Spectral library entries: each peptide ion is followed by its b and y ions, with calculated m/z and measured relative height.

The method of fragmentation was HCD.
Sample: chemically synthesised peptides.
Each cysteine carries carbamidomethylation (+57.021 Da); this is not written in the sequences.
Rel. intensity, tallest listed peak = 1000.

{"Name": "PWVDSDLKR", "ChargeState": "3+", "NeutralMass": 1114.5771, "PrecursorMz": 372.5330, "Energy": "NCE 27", "peaks": {"208.65": [1000, "y3^2"], "733.38": [860, "y6"], "303.21": [510, "y2"], "284.14": [490, "b2"], "309.68": [470, "y5^2"], "618.36": [390, "y5"], "416.73": [360, "y7^2"], "416.30": [350, "y3"], "175.12": [310, "y1"], "832.45": [250, "y7"], "367.20": [200, "y6^2"], "498.23": [180, "b4"], "531.32": [170, "y4"], "509.77": [160, "y8^2"], "700.29": [150, "b6"], "383.21": [110, "b3"], "266.17": [40, "y4^2"]}}

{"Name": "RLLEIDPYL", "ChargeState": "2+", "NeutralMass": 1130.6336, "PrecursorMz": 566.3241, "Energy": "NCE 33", "peaks": {"740.43": [1000, "b6"], "837.48": [230, "b7"], "512.32": [180, "b4"], "1000.55": [160, "b8"], "132.10": [150, "y1"], "625.40": [120, "b5"], "392.22": [80, "y3"], "295.17": [60, "y2"], "383.28": [30, "b3"], "419.25": [10, "b7^2"]}}

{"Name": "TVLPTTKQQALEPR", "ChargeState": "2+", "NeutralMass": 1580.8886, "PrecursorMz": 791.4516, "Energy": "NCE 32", "peaks": {"634.85": [1000, "y11^2"], "201.12": [850, "b2"], "1268.70": [840, "y11"], "272.17": [610, "y2"], "691.39": [340, "y12^2"], "841.45": [310, "y7"], "713.39": [170, "y6"], "969.55": [140, "y8"], "1070.60": [130, "y9"], "1171.64": [130, "y10"], "585.34": [110, "y5"], "314.21": [100, "b3"], "401.21": [90, "y3"], "535.80": [90, "y9^2"], "586.33": [90, "y10^2"], "1381.78": [80, "y12"], "175.12": [60, "y1"], "514.30": [60, "y4"], "485.28": [40, "y8^2"], "869.51": [40, "b8"], "1310.73": [20, "b12"]}}

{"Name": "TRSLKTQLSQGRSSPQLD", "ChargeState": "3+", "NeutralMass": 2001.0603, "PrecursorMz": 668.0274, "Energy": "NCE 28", "peaks": {"878.48": [1000, "b16^2"], "247.13": [261, "y2"], "765.92": [217, "b14^2"], "1074.52": [130, "y10"], "464.78": [101, "b8^2"], "472.24": [101, "y4"], "859.43": [87, "y8"], "458.27": [58, "b4"], "987.49": [58, "y9"], "134.04": [43, "y1"], "408.24": [43, "b7^2"], "508.30": [43, "b9^2"], "678.89": [43, "b12^2"], "935.02": [43, "b17^2"], "1187.60": [43, "y11"], "572.33": [29, "b10^2"], "815.47": [29, "b7"], "722.40": [14, "b13^2"]}}

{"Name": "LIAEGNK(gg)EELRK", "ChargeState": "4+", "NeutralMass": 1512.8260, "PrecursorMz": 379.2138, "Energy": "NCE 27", "peaks": {"544.30": [1000, "y8^2"], "608.82": [470, "y9^2"], "644.34": [440, "y10^2"], "515.79": [320, "y7^2"], "674.38": [190, "y5"], "458.76": [160, "y6^2"], "227.18": [130, "b2"], "416.30": [110, "y3"], "303.21": [70, "y2"], "147.11": [40, "y1"], "429.89": [40, "y10^3"], "916.52": [40, "y6"], "208.65": [30, "y3^2"], "298.21": [30, "b3"], "337.70": [30, "y5^2"], "273.17": [20, "y4^2"], "344.19": [20, "y7^3"], "598.32": [20, "b6"], "1030.56": [20, "y7"], "1087.59": [20, "y8"]}}